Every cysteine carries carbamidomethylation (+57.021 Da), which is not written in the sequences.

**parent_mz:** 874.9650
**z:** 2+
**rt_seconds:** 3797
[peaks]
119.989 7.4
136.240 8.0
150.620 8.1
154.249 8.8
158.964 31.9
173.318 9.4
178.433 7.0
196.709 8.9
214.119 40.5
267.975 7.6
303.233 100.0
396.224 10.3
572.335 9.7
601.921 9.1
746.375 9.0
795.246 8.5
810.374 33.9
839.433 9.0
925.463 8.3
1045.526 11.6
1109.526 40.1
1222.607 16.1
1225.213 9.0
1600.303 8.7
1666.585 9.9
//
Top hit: VNISLLDALSSTM(+15.99)VNR
How sure: very likely
Calculated mass: 1747.9138 Da | Error: +0.9 ppm | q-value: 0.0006 | Protein: Thylakoid-associated protein slr0729 (slr0729, P72673) | Protein positions: 73-88
Peak annotations:
- b2, 214.119
- b4-H2O, 396.224
- y7-CH4SO, 746.375
- y7, 810.374
- y10-CH4SO, 1045.526
- y10, 1109.526
- y11, 1222.607

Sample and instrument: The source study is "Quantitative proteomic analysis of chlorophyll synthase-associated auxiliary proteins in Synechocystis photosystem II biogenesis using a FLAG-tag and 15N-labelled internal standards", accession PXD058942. Sample from Synechocystis sp. PCC 6803. The sample: strain: FLAG-ChlG/ΔchlG/ΔhliC; genotype: FLAG-tagged ChlG, chlG deletion, hliC knockout; material: thylakoid membranes; treatment: high light (300 µmol photons m-2 s-1); time: 2 h high light; medium: BG11; extract: anti-FLAG pulldown of FLAG-ChlG complexes. The protease used was trypsin. The spectra were recorded on Q Exactive HF.